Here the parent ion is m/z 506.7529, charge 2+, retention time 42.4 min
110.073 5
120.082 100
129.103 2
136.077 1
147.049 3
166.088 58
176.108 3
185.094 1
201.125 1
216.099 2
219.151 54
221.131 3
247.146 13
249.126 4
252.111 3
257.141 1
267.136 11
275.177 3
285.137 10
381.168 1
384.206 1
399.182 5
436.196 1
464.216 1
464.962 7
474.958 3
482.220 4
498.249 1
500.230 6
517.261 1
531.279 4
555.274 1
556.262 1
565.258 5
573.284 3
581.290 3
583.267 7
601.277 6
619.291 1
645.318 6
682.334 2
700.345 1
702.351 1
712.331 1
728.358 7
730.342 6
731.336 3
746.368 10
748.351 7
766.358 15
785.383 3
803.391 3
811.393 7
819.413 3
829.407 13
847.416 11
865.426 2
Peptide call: FVFHNTTF
Confidence: high
PTMs: none
Formula: C50H65N11O12
Calculated mass: 1011.4814 Da
Backbone bonds with an ion: 7 of 7
From protein: Inositol polyphosphate 5-phosphatase OCRL (OCRL, Q01968)
Protein positions: 362-369
Protein's organism: Homo sapiens
Neutral mass: 1011.491 Da
Assignments: 110.073 [imm. H]; 120.082 [imm. F]; 166.088 [y1]; 216.099 [int NT]; 219.151 [a2]; 247.146 [b2]; 249.126 [y2-H2O]; 252.111 [int HN]; 257.141 [int FH-CO]; 267.136 [y2]; 285.137 [int FH]; 384.206 [int VFH]; 399.182 [int FHN]; 464.216 [y4-H2O]; 498.249 [int VFHN]; 500.230 [int FHNT]; 531.279 [b4]; 601.277 [y5-H2O]; 619.291 [y5]; 645.318 [b5]; 728.358 [b6-H2O]; 746.368 [b6]; 748.351 [y6-H2O]; 766.358 [y6]; 829.407 [b7-H2O]; 847.416 [b7]; 865.426 [y7]

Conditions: Taxon: Homo sapiens. Spectra were acquired by HCD fragmentation.